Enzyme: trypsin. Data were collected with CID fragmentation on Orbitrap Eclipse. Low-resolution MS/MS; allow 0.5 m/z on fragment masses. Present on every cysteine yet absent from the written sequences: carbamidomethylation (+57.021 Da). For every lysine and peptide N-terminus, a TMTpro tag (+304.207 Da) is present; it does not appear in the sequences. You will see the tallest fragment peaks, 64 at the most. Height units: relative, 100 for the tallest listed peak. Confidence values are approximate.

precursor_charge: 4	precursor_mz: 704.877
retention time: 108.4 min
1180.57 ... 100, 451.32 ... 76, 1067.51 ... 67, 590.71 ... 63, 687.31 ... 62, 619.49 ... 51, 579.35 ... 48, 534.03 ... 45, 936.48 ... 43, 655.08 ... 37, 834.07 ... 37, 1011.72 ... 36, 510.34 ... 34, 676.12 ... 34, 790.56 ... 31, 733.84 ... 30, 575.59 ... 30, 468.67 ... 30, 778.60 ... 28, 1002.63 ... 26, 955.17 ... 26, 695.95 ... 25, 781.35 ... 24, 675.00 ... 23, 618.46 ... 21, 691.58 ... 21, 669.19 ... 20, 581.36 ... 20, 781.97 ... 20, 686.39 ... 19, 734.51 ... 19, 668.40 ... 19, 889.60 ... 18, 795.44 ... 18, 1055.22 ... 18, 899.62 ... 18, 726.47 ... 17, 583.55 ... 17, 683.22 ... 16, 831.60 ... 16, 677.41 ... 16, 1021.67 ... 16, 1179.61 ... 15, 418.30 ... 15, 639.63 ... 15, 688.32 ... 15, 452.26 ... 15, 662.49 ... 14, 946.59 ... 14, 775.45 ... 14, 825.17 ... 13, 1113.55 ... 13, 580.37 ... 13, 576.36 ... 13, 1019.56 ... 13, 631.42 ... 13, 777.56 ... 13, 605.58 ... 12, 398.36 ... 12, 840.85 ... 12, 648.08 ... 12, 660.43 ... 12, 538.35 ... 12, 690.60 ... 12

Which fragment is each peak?
451.32 is y1; 579.35 is y2; 795.44 is y4; 398.36 is y4++; 676.12 is y9++; 726.47 is y10++; 834.07 is y12++; 899.62 is y13++; 662.49 is b4; 775.45 is b5; 1019.56 is b7; 733.84 is b11++; 840.85 is b13++; 1011.72 is b16++; 1055.22 is b17++; 889.60 is b14-H2O++; 619.49 is y8++ or b9++; 790.56 is y11++ or b12++; 955.17 is b15++ or y14-H2O++; 1002.63 is b16-H2O++ or b7-NH3; 1021.67 is y6 or y15++; 452.26 is y1 M+1; 580.37 is y2 M+1

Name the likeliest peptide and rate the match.
  AAQSLDEMSQTITDLLSEQK - very high, 99%

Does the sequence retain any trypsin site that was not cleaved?
No, none.